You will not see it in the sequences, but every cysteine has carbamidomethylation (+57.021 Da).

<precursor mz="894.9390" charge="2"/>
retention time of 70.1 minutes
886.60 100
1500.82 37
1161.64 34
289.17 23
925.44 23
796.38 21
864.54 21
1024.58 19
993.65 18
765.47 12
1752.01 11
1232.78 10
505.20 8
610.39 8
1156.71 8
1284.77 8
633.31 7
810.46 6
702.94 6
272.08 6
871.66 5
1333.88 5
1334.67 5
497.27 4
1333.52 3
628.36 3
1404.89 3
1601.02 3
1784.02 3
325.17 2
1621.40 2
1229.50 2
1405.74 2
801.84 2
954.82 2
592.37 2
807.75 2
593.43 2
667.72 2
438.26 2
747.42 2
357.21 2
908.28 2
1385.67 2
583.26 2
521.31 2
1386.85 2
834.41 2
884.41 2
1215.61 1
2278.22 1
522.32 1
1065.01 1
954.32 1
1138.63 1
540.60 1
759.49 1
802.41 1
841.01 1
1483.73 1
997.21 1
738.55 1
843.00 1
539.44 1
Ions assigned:
* 289.17 = y2 +NR
* 505.20 = y4 +TD
* 633.31 = y5 +Q
* 796.38 = y6 +Y
* 925.44 = y7 +E
* 1024.58 = y8 +V
* 1161.64 = y9 +H
* 1232.78 = y10 +A
* 1333.88 = y11 +T
* 667.72 = y11(2+)
* 1404.89 = y12 +A
* 702.94 = y12(2+)
* 628.36 = b7
* 765.47 = b8 +H
* 864.54 = b9 +V
* 993.65 = b10 +E
* 497.27 = b10(2+)
* 1156.71 = b11 +Y
* 1284.77 = b12 +Q
* 1385.67 = b13 +T
* 1500.82 = b14 +D
* 1601.02 = y14-H2O
* 438.26 = b5-H2O
* 610.39 = b7-H2O
* 747.42 = b8-H2O
* 1138.63 = b11-H2O
* 1405.74 = y12 iso1
Sequences that fit:
1. GITIATAHVEYQTDNR: 99%
Error: -9.4 ppm
Explained intensity: 61%
Bonds covered: 11 of 15
Source protein: Elongation factor Tu (tuf, A0A975BGK9)
Residues: 69-84
Protein's organism: Desulfonema magnum
Observed mass: 1787.863 Da

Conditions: The analysed material came from Desulfonema magnum str. Montpellier. Sample conditions: material: cells; medium: butyrate; extract: whole-cell lysate, in-solution tryptic digest (shotgun). Proteins were digested with trypsin. Analysis was carried out on Bruker Daltonics amaZon series. Fragment m/z values are accurate only to about 0.5.